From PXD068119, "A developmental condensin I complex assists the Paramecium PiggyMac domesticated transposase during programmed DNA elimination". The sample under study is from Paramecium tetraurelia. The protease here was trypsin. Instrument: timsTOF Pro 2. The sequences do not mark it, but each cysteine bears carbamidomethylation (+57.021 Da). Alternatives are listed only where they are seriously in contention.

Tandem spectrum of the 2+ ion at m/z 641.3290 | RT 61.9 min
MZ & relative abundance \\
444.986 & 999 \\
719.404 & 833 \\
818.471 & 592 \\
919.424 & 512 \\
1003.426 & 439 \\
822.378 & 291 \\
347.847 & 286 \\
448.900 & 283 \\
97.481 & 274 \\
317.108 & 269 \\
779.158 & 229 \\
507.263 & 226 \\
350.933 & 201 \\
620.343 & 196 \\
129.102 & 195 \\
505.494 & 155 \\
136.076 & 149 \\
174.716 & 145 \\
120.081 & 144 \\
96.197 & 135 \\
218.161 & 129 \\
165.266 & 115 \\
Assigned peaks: 719.404 is y6, 818.471 is y7, 317.108 is b3, 507.263 is y4, 620.343 is y5, 129.102 is y1-18, 120.081 is imm F
Best match: SNDFVVLCSLK
Probability: 0.99
Mods: only the fixed ones
Elemental formula: C56H92N14O18S
Calculated mass: 1280.6435 Da
Species: Paramecium tetraurelia
Neutral mass: 1280.643 Da
Residues the ladder does not order: S1-D3, C8-K11